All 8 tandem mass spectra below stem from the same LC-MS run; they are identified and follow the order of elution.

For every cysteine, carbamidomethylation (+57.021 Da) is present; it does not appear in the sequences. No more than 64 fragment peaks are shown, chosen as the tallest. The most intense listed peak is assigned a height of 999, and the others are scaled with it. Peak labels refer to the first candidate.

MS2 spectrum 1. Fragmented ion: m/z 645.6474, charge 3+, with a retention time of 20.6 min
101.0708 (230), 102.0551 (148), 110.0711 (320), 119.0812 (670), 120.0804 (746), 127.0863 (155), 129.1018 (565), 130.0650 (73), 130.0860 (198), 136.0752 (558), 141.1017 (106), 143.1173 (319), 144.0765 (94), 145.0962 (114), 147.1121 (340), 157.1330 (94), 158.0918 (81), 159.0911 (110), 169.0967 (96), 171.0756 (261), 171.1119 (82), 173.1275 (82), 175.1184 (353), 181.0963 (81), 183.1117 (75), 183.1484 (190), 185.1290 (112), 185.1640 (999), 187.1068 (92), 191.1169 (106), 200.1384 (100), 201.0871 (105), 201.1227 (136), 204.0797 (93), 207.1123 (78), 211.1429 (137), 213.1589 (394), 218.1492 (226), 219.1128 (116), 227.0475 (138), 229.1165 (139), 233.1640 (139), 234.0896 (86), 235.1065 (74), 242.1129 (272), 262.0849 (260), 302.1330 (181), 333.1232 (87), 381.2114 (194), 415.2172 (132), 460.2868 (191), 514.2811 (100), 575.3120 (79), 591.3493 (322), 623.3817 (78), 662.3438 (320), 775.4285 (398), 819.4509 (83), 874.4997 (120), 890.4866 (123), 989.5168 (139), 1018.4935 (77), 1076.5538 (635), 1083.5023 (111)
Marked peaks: 147.1121 is y1; 218.1492 is y2; 381.2114 is y3; 591.3493 is y5; 819.4509 is y7; 890.4866 is y8; 514.2811 is y9++; 262.0849 is b2; 333.1232 is b3; 129.1018 is y1-H2O; 130.0860 is y1-NH3; 200.1384 is y2-H2O; 201.1227 is y2-NH3; 234.0896 is a2; 102.0551 is imm. E; 110.0711 is imm. H; 120.0804 is imm. F; 136.0752 is imm. Y
Possible peptides:
1) TCAFIDAEHALDPIYAK - 99%
Mods: only the fixed ones
Theoretical neutral mass: 1933.9244 Da

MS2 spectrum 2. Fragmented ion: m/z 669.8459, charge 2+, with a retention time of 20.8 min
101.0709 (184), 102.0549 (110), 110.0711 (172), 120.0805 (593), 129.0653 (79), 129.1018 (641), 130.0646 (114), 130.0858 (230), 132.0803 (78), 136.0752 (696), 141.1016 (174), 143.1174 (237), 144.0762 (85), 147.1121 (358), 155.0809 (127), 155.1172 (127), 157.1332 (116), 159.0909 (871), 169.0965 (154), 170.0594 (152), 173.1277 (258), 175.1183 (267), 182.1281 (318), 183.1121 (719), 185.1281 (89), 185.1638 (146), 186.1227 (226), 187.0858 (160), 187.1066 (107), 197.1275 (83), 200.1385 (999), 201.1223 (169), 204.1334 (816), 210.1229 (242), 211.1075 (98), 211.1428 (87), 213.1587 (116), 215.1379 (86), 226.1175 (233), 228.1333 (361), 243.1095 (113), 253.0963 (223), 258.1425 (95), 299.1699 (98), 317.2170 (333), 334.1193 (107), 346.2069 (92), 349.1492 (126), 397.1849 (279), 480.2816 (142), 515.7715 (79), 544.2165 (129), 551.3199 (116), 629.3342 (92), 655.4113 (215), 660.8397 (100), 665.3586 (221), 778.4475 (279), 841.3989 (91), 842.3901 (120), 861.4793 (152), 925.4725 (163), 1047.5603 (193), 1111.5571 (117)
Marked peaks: 147.1121 is y1; 204.1334 is y2; 317.2170 is y3; 480.2816 is y4; 551.3199 is y5; 665.3586 is y6; 778.4475 is y7; 925.4725 is y8; 1111.5571 is y9; 228.1333 is b2; 129.1018 is y1-H2O; 130.0858 is y1-NH3; 186.1227 is y2-H2O; 187.1066 is y2-NH3; 861.4793 is y8-CH4SO; 1047.5603 is y9-CH4SO; 210.1229 is b2-H2O; 211.1075 is b2-NH3; 397.1849 is b3-NH3; 544.2165 is b4-NH3; 841.3989 is b7-H2O; 842.3901 is b7-NH3; 101.0709 is a1; 200.1385 is a2; 660.8397 is precursor-H2O++; 299.1699 is int LNA; 334.1193 is int WM(ox); 349.1492 is int NAY; 136.0752 is imm. Y; 159.0909 is imm. W
Possible peptides:
1) QVWM(ox)LNAYLGK - 99%
Mods: oxidation on M4
Theoretical neutral mass: 1337.6802 Da

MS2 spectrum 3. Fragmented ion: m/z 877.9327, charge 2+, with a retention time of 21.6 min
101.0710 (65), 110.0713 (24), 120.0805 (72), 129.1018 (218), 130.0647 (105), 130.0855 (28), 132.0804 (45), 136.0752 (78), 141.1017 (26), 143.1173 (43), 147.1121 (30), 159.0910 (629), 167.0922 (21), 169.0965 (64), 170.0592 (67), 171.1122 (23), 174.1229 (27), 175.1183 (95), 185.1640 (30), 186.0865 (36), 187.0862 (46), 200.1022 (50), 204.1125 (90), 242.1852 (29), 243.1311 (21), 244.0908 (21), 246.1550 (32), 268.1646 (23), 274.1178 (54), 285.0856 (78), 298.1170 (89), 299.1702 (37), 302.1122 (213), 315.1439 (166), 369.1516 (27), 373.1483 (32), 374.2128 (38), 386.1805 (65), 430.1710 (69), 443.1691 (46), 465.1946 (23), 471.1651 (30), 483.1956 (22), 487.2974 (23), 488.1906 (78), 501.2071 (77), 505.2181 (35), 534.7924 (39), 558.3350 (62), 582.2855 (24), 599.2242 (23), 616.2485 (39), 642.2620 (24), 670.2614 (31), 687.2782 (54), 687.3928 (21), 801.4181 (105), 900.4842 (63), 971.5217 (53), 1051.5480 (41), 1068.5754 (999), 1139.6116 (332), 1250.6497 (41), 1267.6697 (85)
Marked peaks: 175.1183 is y1; 246.1550 is y2; 374.2128 is y3; 487.2974 is y4; 558.3350 is y5; 801.4181 is y7; 900.4842 is y8; 971.5217 is y9; 1068.5754 is y10; 534.7924 is y10++; 1139.6116 is y11; 1267.6697 is y12; 302.1122 is b2; 488.1906 is b3; 616.2485 is b4; 1051.5480 is y10-NH3; 1250.6497 is y12-NH3; 599.2242 is b4-NH3; 670.2614 is b5-NH3; 274.1178 is a2; 141.1017 is int AP-CO; 143.1173 is int AV-CO; 169.0965 is int AP; 171.1122 is int AV; 200.1022 is int QA; 244.0908 is int NE; 268.1646 is int PAV; 315.1439 is int WQ; 386.1805 is int WQA; 430.1710 is int DWQ; 501.2071 is int DWQA; 582.2855 is int PAVNEA; 101.0710 is imm. Q; 159.0910 is imm. W
Possible peptides:
1) WDWQAPAVNEALQAR - 99%
Mods: none
Theoretical neutral mass: 1753.8536 Da

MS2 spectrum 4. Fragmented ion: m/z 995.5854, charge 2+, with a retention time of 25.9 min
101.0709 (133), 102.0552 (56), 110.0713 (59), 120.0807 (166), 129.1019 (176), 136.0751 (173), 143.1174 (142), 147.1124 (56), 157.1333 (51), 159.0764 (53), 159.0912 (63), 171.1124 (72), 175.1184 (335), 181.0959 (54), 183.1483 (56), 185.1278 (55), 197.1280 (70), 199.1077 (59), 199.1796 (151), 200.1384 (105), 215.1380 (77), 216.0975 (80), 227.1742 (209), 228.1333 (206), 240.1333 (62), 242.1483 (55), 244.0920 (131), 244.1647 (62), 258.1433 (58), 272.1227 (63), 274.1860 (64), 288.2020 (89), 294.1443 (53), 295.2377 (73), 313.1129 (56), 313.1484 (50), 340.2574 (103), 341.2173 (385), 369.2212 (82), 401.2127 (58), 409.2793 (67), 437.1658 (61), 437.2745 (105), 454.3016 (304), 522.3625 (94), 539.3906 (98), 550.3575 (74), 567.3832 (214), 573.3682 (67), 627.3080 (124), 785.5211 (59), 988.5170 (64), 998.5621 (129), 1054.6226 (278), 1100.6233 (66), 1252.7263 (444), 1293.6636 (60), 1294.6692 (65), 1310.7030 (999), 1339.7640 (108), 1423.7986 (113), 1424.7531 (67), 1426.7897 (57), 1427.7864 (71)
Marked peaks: 175.1184 is y1; 998.5621 is y9; 1310.7030 is y12; 1423.7986 is y13; 227.1742 is b2; 340.2574 is b3; 454.3016 is b4; 567.3832 is b5; 1293.6636 is y12-NH3; 437.2745 is b4-NH3; 550.3575 is b5-NH3; 199.1796 is a2; 539.3906 is a5; 240.1333 is int TVG-H2O; 258.1433 is int TVG; 313.1484 is int PNT; 341.2173 is int LIN; 102.0552 is imm. E; 1294.6692 is y12-NH3 isotope
Possible peptides:
1) LLINLLPNTPETVGILNR - 90%
Mods: none
Theoretical neutral mass: 1989.1623 Da

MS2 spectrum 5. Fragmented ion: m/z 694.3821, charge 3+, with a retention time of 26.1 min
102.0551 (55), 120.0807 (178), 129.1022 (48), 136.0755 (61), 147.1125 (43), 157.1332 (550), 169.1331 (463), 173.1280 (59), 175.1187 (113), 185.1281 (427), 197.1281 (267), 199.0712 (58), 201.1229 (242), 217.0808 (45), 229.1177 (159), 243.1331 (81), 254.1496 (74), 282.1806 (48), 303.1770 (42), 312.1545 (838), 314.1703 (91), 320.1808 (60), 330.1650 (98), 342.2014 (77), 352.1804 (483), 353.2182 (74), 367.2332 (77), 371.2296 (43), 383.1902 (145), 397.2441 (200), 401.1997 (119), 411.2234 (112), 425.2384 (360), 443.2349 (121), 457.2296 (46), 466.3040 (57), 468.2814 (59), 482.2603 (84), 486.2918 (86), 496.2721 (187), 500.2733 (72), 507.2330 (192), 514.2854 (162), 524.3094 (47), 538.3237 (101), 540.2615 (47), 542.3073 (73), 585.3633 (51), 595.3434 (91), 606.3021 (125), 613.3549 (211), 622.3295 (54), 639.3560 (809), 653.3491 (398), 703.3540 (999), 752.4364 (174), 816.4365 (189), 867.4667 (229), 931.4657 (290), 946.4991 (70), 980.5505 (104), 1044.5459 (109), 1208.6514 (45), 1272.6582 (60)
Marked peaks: 175.1187 is y1; 303.1770 is y2; 507.2330 is y4; 606.3021 is y5; 703.3540 is y6; 352.1804 is y6++; 816.4365 is y7; 931.4657 is y8; 1044.5459 is y9; 1272.6582 is y11; 185.1281 is b2; 314.1703 is b3; 401.1997 is b4; 514.2854 is b5; 613.3549 is b6; 443.2349 is y4-CH4SO; 542.3073 is y5-CH4SO; 639.3560 is y6-CH4SO; 320.1808 is y6-CH4SO++; 752.4364 is y7-CH4SO; 867.4667 is y8-CH4SO; 457.2296 is y8-H2O++; 980.5505 is y9-CH4SO; 383.1902 is b4-H2O; 496.2721 is b5-H2O; 595.3434 is b6-H2O; 157.1332 is a2; 486.2918 is a5; 585.3633 is a6; 169.1331 is int VP-CO; 173.1280 is int SL-CO; 197.1281 is int VP; 199.0712 is int ES-H2O; 201.1229 is int SL; 217.0808 is int ES; 229.1177 is int DI; 243.1331 is int LE; 254.1496 is int PVG; 312.1545 is int PVD; 330.1650 is int LES; 342.2014 is int DII; 367.2332 is int LPVG; 397.2441 is int SLVP; 411.2234 is int VPVD; 425.2384 is int PVDI; 538.3237 is int PVDII; 653.3491 is int PVDIID; 102.0551 is imm. E
Possible peptides:
1) ALESLVPVDIIDLPVGM(ox)QR - 99%
Mods: oxidation on M17
Theoretical neutral mass: 2080.1238 Da

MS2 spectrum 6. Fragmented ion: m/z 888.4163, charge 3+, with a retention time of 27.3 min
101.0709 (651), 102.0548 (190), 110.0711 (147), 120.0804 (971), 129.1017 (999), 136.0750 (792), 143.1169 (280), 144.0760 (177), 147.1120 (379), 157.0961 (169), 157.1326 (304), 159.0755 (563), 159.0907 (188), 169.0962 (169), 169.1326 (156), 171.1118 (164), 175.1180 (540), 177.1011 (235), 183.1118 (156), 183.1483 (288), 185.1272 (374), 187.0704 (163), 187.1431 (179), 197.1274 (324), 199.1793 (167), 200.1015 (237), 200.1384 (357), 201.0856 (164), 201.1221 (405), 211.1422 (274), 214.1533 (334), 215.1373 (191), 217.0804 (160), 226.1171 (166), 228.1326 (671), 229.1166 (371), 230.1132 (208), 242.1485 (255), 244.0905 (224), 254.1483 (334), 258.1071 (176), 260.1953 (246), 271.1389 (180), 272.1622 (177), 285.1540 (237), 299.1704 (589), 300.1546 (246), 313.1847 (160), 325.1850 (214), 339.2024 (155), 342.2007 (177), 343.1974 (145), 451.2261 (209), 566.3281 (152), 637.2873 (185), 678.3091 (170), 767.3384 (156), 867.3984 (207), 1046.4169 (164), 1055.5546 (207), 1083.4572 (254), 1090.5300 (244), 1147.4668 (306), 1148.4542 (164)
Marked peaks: 175.1180 is y1; 451.2261 is y3; 226.1171 is y3++; 637.2873 is y5; 1046.4169 is y8; 1147.4668 is y9; 159.0755 is b2; 272.1622 is b3; 767.3384 is b7; 867.3984 is y7-CH4SO; 254.1483 is b3-H2O; 228.1326 is int AGV; 242.1485 is int LAG; 285.1540 is int GVQ; 299.1704 is int VQA; 313.1847 is int QAL; 339.2024 is int PLAG; 566.3281 is int PLAGVQ; 101.0709 is imm. Q; 102.0548 is imm. E; 120.0804 is imm. F; 136.0750 is imm. Y
Possible peptides:
1) ASIYNAM(ox)PLAGVQALTDFM(ox)ADFER - 90%
Mods: oxidation on M7 and oxidation on M19
Theoretical neutral mass: 2662.2407 Da

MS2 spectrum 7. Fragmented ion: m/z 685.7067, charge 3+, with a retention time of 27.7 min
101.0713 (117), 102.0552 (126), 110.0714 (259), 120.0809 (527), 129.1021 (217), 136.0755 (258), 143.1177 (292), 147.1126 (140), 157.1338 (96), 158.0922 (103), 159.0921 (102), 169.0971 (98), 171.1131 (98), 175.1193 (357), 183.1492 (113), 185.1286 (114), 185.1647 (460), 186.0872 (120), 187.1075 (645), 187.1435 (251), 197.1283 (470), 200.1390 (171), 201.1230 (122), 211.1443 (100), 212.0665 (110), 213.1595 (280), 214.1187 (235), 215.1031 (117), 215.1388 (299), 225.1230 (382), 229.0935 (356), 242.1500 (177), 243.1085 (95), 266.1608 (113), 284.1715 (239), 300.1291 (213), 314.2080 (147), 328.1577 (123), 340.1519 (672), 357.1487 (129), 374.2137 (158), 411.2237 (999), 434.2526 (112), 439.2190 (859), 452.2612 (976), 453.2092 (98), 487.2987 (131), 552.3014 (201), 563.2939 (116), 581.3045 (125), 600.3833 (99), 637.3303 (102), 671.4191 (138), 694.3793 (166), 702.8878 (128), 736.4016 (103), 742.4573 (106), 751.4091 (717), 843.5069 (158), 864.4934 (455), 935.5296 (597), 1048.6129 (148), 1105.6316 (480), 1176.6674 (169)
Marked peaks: 147.1126 is y1; 284.1715 is y2; 452.2612 is y4; 581.3045 is y5; 751.4091 is y7; 864.4934 is y8; 935.5296 is y9; 1048.6129 is y10; 1105.6316 is y11; 1176.6674 is y12; 702.8878 is y14++; 225.1230 is b2; 340.1519 is b3; 439.2190 is b4; 552.3014 is b5; 129.1021 is y1-H2O; 266.1608 is y2-H2O; 434.2526 is y4-H2O; 563.2939 is y5-H2O; 197.1283 is a2; 411.2237 is a4; 143.1177 is int GL-CO; 157.1338 is int LA-CO; 158.0922 is int NA-CO; 169.0971 is int PA; 171.1131 is int GL; 185.1286 is int LA; 185.1647 is int VL-CO; 186.0872 is int NA; 187.1075 is int DV-CO; 213.1595 is int VL; 214.1187 is int VN; 215.1031 is int DV; 229.0935 is int NN; 242.1500 is int AGL; 243.1085 is int NAG; 300.1291 is int NNA; 357.1487 is int NNAG; 101.0713 is imm. Q; 102.0552 is imm. E; 110.0714 is imm. H
Possible peptides:
1) (pyro)-QIDVLVNNAGLALGLEPAHK - 90%
Mods: cyclisation to pyroglutamate on the N-terminus
Theoretical neutral mass: 2054.1160 Da

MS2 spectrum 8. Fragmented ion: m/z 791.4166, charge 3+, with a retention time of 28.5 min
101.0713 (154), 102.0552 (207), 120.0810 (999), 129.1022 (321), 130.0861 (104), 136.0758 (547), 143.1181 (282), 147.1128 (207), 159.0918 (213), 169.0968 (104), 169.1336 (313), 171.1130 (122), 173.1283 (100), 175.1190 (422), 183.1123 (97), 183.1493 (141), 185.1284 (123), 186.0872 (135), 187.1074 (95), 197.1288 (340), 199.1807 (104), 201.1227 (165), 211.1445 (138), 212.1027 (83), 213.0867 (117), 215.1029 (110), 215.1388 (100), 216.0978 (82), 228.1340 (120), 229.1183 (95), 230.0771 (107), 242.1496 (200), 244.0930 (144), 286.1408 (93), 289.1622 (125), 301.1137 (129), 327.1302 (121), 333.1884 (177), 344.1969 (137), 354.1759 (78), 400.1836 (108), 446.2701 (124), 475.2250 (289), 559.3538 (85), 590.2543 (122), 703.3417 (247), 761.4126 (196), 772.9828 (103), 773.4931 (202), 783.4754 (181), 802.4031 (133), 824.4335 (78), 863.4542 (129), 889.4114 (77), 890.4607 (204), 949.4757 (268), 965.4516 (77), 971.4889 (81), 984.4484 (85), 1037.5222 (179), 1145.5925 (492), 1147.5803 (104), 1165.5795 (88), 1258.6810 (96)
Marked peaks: 175.1190 is y1; 289.1622 is y2; 475.2250 is y4; 590.2543 is y5; 703.3417 is y6; 802.4031 is y7; 949.4757 is y8; 1145.5925 is y10; 1258.6810 is y11; 244.0930 is b2; 327.1302 is b3-H2O; 984.4484 is b9-NH3; 102.0552 is a1; 216.0978 is a2; 286.1408 is int LDG; 301.1137 is int GEN; 344.1969 is int PVF; 120.0810 is imm. F
Possible peptides:
1) ENTLTVDDLILPVFVLDGENR - 99%
Mods: none
Theoretical neutral mass: 2371.2271 Da

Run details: The proteins had been digested by trypsin. Setup: Q Exactive HF, HCD.